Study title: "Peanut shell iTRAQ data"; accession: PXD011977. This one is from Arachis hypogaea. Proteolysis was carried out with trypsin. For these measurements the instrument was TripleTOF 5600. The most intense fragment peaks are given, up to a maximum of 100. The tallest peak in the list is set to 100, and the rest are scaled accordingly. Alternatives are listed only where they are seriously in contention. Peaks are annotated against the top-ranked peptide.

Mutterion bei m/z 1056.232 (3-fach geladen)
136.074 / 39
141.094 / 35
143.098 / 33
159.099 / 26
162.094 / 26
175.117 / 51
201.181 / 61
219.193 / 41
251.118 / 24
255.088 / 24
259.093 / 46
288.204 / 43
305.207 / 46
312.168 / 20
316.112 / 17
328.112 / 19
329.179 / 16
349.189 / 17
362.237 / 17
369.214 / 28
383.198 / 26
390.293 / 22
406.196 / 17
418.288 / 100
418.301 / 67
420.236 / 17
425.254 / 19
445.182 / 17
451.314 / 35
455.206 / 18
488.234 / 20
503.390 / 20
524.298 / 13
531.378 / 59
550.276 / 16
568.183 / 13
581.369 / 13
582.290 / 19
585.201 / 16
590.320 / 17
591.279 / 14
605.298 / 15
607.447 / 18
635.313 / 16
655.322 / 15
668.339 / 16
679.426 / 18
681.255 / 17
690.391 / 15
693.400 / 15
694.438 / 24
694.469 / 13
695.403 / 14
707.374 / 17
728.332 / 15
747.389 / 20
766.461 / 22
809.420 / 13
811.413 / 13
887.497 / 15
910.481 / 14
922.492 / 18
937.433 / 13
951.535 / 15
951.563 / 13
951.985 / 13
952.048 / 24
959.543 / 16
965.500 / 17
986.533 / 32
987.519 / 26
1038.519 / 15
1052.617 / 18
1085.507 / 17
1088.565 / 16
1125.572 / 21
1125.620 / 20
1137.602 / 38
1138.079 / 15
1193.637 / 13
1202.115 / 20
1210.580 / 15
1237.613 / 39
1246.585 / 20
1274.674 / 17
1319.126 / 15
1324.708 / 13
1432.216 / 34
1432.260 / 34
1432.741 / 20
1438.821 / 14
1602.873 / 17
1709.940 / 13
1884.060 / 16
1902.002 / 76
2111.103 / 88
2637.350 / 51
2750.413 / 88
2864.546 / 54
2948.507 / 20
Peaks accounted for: {"175.117": "y1 +R", "1602.873": "y13", "1902.002": "y16 +GLE", "418.288": "b1 +(+304.21)-L", "531.378": "b2 +I", "694.438": "b3 +Y", "951.535": "b6 +AEG", "312.168": "y3-NH3", "425.254": "y4-NH3", "1125.572": "y9-NH3", "390.293": "a1", "503.390": "a2", "136.074": "immonium Y", "305.207": "intact tag"}
Call: (+304.21)-LIYAEGAENGLEFTIVRPFNWIGPR (prob. 0.90)
Modified residues: an iTRAQ 8-plex tag on the N-terminus; Elemental formula: C141[13C]7H224N37[15N]O39; Cleavages seen: 7 of 24; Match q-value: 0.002; Measured neutral mass: 3165.674 Da